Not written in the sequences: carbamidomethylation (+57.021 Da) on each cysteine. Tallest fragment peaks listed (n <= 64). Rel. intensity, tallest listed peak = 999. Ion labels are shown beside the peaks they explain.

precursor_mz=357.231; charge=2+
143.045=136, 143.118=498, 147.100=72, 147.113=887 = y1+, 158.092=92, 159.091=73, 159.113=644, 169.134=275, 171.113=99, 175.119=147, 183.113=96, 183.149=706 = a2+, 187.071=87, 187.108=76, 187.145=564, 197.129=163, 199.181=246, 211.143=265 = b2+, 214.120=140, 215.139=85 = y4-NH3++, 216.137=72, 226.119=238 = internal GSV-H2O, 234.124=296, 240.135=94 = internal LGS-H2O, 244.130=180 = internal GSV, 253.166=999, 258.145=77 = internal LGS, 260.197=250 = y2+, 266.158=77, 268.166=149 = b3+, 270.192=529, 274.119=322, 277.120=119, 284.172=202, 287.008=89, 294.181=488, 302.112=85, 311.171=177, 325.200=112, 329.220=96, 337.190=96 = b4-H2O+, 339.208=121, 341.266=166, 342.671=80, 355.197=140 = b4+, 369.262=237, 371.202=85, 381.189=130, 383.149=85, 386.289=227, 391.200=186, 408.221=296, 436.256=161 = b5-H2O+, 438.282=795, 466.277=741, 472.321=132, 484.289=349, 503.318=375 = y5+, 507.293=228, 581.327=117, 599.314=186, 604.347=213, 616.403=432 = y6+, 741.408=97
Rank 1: PLGSVIK
Certainty: 0.98
Alternatives: -
Molecular formula: C33H60N8O9; Intensity explained: 26%; Cleavages seen: 6 of 6; Order not shown by the fragments: none

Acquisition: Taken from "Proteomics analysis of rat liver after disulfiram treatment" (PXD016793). Taxon: Rattus norvegicus. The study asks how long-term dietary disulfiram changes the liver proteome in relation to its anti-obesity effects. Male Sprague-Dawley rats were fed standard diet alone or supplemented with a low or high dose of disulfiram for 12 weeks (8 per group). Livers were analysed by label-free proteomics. Recorded for this sample: strain: Sprague-Dawley; material: liver; treatment: disulfiram; dose: 100 mg/kg body weight; medium: standard diet; time: 12 weeks. Protease: trypsin. Fragmentation by HCD; spectra measured on Q Exactive.